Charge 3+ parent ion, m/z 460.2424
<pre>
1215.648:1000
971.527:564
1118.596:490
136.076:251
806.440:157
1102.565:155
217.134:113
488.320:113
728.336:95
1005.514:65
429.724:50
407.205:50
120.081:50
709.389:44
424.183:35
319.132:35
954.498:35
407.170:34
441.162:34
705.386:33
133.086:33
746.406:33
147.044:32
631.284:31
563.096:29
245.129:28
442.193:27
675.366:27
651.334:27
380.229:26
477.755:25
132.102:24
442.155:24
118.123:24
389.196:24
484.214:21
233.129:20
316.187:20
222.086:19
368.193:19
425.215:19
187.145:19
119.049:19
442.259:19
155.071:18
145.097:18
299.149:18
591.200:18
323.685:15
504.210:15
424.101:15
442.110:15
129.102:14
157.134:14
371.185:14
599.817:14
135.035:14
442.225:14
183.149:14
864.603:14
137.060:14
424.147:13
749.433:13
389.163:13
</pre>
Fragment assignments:
m/z 132.102: y1 +L
m/z 488.320: y4 +LRS
m/z 380.229: y6²⁺ +RD
m/z 971.527: y8 +PD
m/z 1118.596: y9 +F
m/z 1215.648: y10 +P
m/z 954.498: y8-NH3
m/z 477.755: y8-NH3²⁺
m/z 599.817: y10-NH3²⁺
m/z 233.129: a2
m/z 217.134: int. PF-CO
m/z 245.129: int. PF
m/z 484.214: int. PDRD
m/z 728.336: int. PFPDRD
m/z 120.081: imm F
m/z 136.076: imm Y
Interpretation: YPFPDRDLRSL [high]
Chemical formula: C63H95N17O18; Calculated mass: 1377.7041 Da; Intensity explained: 67%; Bond coverage: 6 of 10; Species: Homo sapiens; Measured neutral mass: 1377.705 Da

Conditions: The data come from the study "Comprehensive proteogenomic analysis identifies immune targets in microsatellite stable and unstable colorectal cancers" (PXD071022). The sample is from Homo sapiens. Recorded for this sample: material: primary tumor tissue (rectum); clinical group: rectum adenocarcinoma; extract: HLA class I peptides (W6/32 immunoprecipitation). No enzymatic digestion preceded the measurement of these peptides. MS used: Orbitrap Ascend.